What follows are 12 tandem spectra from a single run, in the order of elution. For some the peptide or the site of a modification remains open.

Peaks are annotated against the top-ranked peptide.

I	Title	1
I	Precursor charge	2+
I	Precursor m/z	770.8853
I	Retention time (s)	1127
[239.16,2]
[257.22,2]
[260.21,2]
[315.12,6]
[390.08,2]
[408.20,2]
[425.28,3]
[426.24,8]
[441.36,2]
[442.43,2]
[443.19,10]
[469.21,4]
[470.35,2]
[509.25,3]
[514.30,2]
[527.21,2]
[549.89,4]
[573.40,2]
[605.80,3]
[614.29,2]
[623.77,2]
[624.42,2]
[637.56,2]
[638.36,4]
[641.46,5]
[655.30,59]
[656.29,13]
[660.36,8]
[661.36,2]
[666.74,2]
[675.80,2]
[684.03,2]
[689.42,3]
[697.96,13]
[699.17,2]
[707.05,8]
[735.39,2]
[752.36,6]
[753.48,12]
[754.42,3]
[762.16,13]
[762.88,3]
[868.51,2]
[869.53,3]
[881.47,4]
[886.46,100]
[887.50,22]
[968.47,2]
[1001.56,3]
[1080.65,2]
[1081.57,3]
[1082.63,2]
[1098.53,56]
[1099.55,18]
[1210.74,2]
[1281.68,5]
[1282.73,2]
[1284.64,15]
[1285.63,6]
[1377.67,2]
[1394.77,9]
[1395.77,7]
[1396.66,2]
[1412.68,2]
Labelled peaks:
m/z 260.21: y2
m/z 573.40: y5
m/z 660.36: y6
m/z 886.46: y8
m/z 1001.56: y9
m/z 1098.53: y10
m/z 549.89: y10 2+
m/z 1284.64: y12
m/z 1412.68: y13
m/z 707.05: y13 2+
m/z 443.19: b4
m/z 655.30: b6
m/z 752.36: b7
m/z 881.47: b8
m/z 968.47: b9
m/z 1281.68: b12
m/z 1394.77: b13
m/z 869.53: y8-NH3
m/z 1081.57: y10-NH3
m/z 239.16: b2-H2O
m/z 425.28: b4-H2O
m/z 426.24: b4-NH3
m/z 638.36: b6-NH3
m/z 1377.67: b13-NH3
m/z 697.96: b13 2+ or y13-H2O 2+
m/z 762.16: precursor-H2O 2+
m/z 656.29: b6 M+1
m/z 661.36: y6 M+1
m/z 887.50: y8 M+1
m/z 1082.63: y10-NH3 M+1
m/z 1099.55: y10 M+1
m/z 1282.73: b12 M+1
m/z 1285.63: y12 M+1
m/z 1395.77: b13 M+1
Suggested sequence: KQGEPDPESNQALK (very strong)
Mods: none

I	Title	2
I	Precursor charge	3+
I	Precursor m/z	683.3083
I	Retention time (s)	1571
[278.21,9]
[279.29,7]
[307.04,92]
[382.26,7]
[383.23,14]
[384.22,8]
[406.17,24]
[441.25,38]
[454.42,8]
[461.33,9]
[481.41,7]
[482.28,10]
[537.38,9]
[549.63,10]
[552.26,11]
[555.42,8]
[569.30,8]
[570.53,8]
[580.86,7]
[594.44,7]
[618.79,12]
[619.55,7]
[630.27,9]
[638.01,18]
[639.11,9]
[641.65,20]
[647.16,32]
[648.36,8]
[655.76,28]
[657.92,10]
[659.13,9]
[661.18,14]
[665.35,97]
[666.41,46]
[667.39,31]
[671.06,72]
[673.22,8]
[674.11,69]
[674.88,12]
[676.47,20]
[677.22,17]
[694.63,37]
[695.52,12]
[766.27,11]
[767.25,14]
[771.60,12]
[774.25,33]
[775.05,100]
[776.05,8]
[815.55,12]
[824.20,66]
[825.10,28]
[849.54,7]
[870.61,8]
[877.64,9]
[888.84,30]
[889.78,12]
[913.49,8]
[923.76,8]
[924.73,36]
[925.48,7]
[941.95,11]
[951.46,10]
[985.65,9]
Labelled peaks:
m/z 552.26: y11 2+
m/z 580.86: y12 2+
m/z 638.01: y14 2+
m/z 694.63: y16 2+
m/z 775.05: y17 2+
m/z 824.20: y18 2+
m/z 888.84: y19 2+
m/z 924.73: y20 2+
m/z 382.26: b4-H2O
m/z 383.23: b4-NH3
m/z 482.28: b5-NH3
m/z 618.79: b14-H2O 2+
m/z 676.47: b15-H2O 2+
m/z 849.54: b18-H2O 2+
m/z 913.49: b20-H2O 2+
m/z 941.95: b21-H2O 2+
m/z 677.22: precursor-H2O 3+
Suggested sequence: QAAEVC(cam)GGGGGGRPDM(ox)AQAGGK isolated at M+1 (strong)
Mods: carbamidomethylation on C6 and oxidation on M16

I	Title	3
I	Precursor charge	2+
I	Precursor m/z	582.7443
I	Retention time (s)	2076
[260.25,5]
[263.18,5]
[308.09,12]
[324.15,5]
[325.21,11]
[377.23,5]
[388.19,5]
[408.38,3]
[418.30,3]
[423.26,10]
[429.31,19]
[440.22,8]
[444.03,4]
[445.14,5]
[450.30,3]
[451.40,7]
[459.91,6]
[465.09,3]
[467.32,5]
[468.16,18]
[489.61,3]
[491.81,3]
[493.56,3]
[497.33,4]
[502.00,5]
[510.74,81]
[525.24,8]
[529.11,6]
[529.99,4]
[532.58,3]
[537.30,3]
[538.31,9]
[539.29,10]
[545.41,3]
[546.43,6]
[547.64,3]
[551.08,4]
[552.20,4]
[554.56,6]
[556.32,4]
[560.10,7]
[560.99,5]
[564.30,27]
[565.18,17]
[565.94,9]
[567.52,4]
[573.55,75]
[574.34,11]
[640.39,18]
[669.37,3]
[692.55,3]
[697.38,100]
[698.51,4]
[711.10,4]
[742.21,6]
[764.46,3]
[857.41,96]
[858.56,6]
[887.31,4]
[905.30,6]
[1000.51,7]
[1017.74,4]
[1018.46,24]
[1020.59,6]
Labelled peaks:
m/z 260.25: y2
m/z 423.26: y3
m/z 640.39: y5
m/z 697.38: y6
m/z 857.41: y7
m/z 429.31: y7 2+
m/z 510.74: y8 2+
m/z 539.29: y9 2+
m/z 308.09: b3
m/z 468.16: b4
m/z 525.24: b5
m/z 742.21: b7
m/z 905.30: b8
m/z 1018.46: b9
m/z 564.30: b6-H2O
m/z 887.31: b8-H2O
m/z 440.22: a4
m/z 573.55: precursor-H2O 2+
m/z 698.51: y6 M+1
m/z 858.56: y7 M+1
Suggested sequence: SGYC(cam)GGC(cam)YLK (very strong)
Mods: carbamidomethylation on C4 and carbamidomethylation on C7

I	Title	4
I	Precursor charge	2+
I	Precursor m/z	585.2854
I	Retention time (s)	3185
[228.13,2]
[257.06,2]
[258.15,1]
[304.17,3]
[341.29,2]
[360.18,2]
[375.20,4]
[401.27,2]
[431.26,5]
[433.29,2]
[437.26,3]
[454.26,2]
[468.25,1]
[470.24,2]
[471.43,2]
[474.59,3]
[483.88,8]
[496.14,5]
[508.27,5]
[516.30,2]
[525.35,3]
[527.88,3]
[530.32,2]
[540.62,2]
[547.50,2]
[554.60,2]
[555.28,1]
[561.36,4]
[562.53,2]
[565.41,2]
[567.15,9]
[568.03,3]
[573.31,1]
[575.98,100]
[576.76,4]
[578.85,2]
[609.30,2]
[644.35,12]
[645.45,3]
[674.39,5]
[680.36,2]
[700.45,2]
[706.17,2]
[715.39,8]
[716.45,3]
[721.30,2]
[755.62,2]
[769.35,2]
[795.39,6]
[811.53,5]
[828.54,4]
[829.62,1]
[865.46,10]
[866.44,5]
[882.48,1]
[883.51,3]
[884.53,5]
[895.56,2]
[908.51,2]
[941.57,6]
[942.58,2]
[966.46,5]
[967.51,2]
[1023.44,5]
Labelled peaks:
m/z 375.20: y3
m/z 561.36: y5
m/z 674.39: y6
m/z 811.53: y7
m/z 496.14: b5
m/z 609.30: b6
m/z 680.36: b7
m/z 795.39: b8
m/z 1023.44: b10
m/z 575.98: precursor-H2O 2+
m/z 562.53: y5 M+1
Suggested sequence: (+26)-GGSMHIADLDK (moderate)

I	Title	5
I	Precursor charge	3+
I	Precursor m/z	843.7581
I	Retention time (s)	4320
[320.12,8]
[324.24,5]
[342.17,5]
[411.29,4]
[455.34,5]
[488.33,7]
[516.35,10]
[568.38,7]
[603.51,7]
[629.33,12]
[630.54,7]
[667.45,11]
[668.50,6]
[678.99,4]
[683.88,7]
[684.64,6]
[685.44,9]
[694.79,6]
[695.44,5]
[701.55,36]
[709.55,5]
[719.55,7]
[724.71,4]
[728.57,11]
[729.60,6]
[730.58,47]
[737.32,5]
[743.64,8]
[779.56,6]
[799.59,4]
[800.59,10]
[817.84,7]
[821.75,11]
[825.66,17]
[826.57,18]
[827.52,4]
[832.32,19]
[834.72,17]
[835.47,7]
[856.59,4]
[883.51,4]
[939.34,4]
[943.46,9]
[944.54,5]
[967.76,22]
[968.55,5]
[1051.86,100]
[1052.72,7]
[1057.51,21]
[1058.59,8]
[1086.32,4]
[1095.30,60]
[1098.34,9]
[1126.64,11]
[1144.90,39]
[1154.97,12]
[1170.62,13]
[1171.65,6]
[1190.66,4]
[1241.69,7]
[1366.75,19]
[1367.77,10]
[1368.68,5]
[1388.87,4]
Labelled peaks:
m/z 817.84: y14 2+
m/z 967.76: y17 2+
m/z 1051.86: y19 2+
m/z 701.55: y19 3+
m/z 1095.30: y20 2+
m/z 730.58: y20 3+
m/z 1144.90: y21 2+
m/z 1057.51: y8-H2O
m/z 324.24: b3-NH3
m/z 411.29: b4-NH3
m/z 1366.75: b14-NH3
m/z 1126.64: b21-H2O 2+
m/z 568.38: a6
m/z 1367.77: b14-NH3 M+1
Suggested sequence: QLVSPAGNQGFGLNAEE(cam)ENKEIK (very weak); alternatively QLVSPAGNQGFGLNAE(cam)EENKEIK (very weak); alternatively QLVSPAGNQGFGLNAEEE(cam)NKEIK (very weak); alternatively QLVSPAGNQGFGLNAEEENKE(cam)IK (very weak)
These differ only in where the modification sits.

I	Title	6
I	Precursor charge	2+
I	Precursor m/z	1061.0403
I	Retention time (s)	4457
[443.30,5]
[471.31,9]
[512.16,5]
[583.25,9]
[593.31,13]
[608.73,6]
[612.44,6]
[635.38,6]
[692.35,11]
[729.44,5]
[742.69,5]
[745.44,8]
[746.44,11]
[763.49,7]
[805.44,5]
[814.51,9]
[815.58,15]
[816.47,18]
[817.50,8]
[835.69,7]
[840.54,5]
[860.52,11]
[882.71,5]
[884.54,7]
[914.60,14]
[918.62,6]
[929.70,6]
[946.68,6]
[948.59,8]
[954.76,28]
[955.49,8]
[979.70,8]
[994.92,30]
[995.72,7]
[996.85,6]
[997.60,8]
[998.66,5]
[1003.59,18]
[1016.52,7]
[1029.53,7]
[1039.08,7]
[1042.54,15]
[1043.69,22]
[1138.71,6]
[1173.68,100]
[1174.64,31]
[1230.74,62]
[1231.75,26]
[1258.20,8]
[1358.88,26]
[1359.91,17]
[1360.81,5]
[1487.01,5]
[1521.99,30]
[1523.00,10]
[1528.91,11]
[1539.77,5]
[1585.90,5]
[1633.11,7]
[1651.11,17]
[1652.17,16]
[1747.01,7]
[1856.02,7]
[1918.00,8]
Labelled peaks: no assignments
Suggested sequence: unassigned

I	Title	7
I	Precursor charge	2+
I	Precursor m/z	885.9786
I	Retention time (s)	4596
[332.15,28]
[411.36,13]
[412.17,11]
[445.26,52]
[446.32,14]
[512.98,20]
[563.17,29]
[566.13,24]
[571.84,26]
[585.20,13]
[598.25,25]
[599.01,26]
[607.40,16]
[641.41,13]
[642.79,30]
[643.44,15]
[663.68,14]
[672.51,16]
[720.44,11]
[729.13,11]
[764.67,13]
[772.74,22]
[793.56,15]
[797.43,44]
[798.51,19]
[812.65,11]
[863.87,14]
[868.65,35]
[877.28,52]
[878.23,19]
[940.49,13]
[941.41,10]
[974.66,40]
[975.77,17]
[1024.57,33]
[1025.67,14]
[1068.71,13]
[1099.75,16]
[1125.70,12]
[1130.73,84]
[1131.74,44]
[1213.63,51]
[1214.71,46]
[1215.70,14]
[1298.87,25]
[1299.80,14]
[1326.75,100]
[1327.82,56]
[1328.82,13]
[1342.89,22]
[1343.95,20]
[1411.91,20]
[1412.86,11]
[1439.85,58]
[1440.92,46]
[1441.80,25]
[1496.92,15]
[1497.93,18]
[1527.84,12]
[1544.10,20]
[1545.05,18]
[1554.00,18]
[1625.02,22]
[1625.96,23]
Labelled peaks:
m/z 332.15: y4
m/z 445.26: y5
m/z 974.66: y10
m/z 1130.73: y11
m/z 566.13: y11 2+
m/z 1342.89: y13
m/z 729.13: y14 2+
m/z 772.74: y15 2+
m/z 641.41: b6
m/z 797.43: b7
m/z 571.84: b10 2+
m/z 1213.63: b11
m/z 607.40: b11 2+
m/z 1326.75: b12
m/z 1439.85: b13
m/z 1496.92: b14
m/z 1554.00: b15
m/z 411.36: b4-H2O
m/z 1024.57: b9-NH3
m/z 1625.02: b16 or y16-H2O
m/z 877.28: precursor-H2O 2+
m/z 446.32: y5 M+1
m/z 798.51: b7 M+1
m/z 975.77: y10 M+1
m/z 1025.67: b9-NH3 M+1
m/z 1131.74: y11 M+1
m/z 1214.71: b11 M+1
m/z 1327.82: b12 M+1
m/z 1343.95: y13 M+1
m/z 1440.92: b13 M+1
Suggested sequence: (cam)-AVSNPDRPFTAIIGGAK (moderate)

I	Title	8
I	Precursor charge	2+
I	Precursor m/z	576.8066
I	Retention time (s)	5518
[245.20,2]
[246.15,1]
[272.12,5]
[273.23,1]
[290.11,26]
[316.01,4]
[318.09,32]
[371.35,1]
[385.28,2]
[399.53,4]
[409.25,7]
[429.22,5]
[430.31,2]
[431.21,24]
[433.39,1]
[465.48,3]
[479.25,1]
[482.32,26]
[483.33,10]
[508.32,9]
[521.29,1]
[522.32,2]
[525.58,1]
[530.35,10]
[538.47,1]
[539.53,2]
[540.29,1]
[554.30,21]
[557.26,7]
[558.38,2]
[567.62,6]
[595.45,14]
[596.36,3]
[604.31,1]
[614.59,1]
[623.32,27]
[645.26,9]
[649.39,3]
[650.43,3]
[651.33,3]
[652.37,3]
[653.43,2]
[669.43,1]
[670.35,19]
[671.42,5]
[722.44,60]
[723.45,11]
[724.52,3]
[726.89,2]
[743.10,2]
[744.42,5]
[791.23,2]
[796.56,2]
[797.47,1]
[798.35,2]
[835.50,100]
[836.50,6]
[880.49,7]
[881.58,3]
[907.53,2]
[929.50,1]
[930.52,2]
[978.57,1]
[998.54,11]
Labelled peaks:
m/z 409.25: y3
m/z 508.32: y4
m/z 623.32: y5
m/z 722.44: y6
m/z 835.50: y7
m/z 998.54: y8
m/z 318.09: b2
m/z 431.21: b3
m/z 530.35: b4
m/z 645.26: b5
m/z 744.42: b6
m/z 907.53: b7
m/z 290.11: a2
m/z 723.45: y6 M+1
m/z 836.50: y7 M+1
Suggested sequence: (cam)-PYIVDVYAR (strong)
Mods: carbamidomethylation on the N-terminus

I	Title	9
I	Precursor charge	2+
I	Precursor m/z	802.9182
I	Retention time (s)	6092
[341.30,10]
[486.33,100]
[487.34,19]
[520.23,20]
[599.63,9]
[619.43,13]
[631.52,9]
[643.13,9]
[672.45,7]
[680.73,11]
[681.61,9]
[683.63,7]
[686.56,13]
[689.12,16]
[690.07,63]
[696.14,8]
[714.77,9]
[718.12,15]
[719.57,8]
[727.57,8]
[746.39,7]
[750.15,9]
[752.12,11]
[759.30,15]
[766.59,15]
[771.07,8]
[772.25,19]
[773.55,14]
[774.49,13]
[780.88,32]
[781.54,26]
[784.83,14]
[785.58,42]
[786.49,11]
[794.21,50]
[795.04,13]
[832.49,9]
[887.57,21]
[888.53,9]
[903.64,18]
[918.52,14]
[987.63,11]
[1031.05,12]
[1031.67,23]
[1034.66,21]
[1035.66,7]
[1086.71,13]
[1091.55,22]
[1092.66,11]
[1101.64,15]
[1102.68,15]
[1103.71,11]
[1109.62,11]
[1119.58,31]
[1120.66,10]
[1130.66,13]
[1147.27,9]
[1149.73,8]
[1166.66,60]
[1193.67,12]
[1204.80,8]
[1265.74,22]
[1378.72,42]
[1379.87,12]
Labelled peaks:
m/z 486.33: y4
m/z 686.56: y6
m/z 773.55: y7
m/z 887.57: y8
m/z 1034.66: y9
m/z 1149.73: y10
m/z 1378.72: y13
m/z 690.07: y13 2+
m/z 746.39: y14 2+
m/z 341.30: b4
m/z 832.49: b8
m/z 1119.58: b11
m/z 1101.64: b11-H2O
m/z 1091.55: a11
m/z 794.21: precursor-H2O 2+
m/z 487.34: y4 M+1
m/z 888.53: y8 M+1
m/z 1035.66: y9 M+1
m/z 1120.66: b11 M+1
m/z 1379.87: y13 M+1
Suggested sequence: IIGGN(deam)DFNSSIPTIR (strong)
Mods: deamidation on N5

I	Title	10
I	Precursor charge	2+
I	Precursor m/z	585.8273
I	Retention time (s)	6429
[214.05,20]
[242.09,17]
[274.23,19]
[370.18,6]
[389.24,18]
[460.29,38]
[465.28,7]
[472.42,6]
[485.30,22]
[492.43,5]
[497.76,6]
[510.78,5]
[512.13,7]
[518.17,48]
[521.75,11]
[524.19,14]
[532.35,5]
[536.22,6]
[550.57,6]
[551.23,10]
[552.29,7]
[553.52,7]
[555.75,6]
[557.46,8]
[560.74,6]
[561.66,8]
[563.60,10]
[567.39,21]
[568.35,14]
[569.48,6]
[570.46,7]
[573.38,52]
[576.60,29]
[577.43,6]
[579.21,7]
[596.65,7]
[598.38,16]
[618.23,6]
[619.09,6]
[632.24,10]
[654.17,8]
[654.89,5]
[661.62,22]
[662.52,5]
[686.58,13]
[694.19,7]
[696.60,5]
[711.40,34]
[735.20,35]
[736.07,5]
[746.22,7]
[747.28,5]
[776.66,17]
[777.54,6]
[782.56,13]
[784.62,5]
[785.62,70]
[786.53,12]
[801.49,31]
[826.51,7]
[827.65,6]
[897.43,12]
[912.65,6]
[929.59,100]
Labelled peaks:
m/z 274.23: y2
m/z 389.24: y3
m/z 460.29: y4
m/z 573.38: y5
m/z 686.58: y6
m/z 801.49: y7
m/z 929.59: y8
m/z 465.28: y8 2+
m/z 521.75: y9 2+
m/z 242.09: b2
m/z 370.18: b3
m/z 485.30: b4
m/z 598.38: b5
m/z 711.40: b6
m/z 782.56: b7
m/z 897.43: b8
m/z 214.05: a2
Suggested sequence: (cam)-ALQDLIADVR (moderate)

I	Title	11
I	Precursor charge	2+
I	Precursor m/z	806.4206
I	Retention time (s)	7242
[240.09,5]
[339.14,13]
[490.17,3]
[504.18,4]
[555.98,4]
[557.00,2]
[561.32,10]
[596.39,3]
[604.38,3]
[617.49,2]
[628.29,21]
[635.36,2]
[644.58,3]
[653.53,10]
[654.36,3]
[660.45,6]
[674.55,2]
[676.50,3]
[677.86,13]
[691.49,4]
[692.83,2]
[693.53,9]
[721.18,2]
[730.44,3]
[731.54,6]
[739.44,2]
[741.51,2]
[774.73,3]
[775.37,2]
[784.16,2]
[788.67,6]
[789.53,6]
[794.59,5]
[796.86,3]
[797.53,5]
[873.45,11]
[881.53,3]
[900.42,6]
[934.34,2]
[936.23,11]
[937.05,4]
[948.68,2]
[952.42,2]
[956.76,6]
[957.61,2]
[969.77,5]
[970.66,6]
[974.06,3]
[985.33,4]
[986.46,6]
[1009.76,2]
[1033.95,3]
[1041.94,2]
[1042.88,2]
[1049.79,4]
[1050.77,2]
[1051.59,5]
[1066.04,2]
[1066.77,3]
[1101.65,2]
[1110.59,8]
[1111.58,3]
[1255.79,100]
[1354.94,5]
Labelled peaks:
m/z 490.17: y4
m/z 561.32: y5
m/z 660.45: y6
m/z 731.54: y7
m/z 873.45: y9
m/z 986.46: y10
m/z 1101.65: y11
m/z 1255.79: y13
m/z 628.29: y13 2+
m/z 677.86: y14 2+
m/z 739.44: b7
m/z 881.53: b9
m/z 1051.59: b11
m/z 240.09: b2-H2O
m/z 339.14: b3-H2O
Suggested sequence: (cam)-LSVPGDIAAAVAEADR (moderate)

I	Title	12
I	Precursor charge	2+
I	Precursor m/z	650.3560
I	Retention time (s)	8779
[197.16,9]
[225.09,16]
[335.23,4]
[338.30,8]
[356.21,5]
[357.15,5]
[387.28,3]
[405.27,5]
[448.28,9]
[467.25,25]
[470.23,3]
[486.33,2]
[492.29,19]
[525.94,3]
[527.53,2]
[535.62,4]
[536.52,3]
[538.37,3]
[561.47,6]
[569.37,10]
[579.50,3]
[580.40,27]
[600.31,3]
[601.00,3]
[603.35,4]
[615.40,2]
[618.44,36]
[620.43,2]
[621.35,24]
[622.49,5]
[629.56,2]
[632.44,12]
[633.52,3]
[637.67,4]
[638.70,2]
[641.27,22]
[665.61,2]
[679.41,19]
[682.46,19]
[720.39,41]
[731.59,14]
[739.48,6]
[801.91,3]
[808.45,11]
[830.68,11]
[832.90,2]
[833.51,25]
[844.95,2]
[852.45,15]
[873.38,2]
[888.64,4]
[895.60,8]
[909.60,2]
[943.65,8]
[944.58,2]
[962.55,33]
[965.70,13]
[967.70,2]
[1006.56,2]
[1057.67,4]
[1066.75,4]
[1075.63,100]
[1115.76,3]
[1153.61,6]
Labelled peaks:
m/z 405.27: y3
m/z 492.29: y4
m/z 621.35: y5
m/z 720.39: y6
m/z 833.51: y7
m/z 962.55: y8
m/z 1075.63: y9
m/z 538.37: y9 2+
m/z 225.09: b2
m/z 338.30: b3
m/z 467.25: b4
m/z 580.40: b5
m/z 679.41: b6
m/z 808.45: b7
m/z 895.60: b8
m/z 1153.61: b10
m/z 387.28: y3-H2O
m/z 603.35: y5-H2O
m/z 1057.67: y9-H2O
m/z 1006.56: b9-H2O
m/z 197.16: a2
m/z 641.27: precursor-H2O 2+
m/z 622.49: y5 M+1
Suggested sequence: (+26)-VVIELVESEEK (moderate)

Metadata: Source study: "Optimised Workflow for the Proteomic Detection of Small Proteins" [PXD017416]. The sample comes from Bacillus subtilis subsp. subtilis str. 168. The digestion used trypsin. Fragmentation = CID. Fragment masses are of low resolution, good to about 0.5 m/z.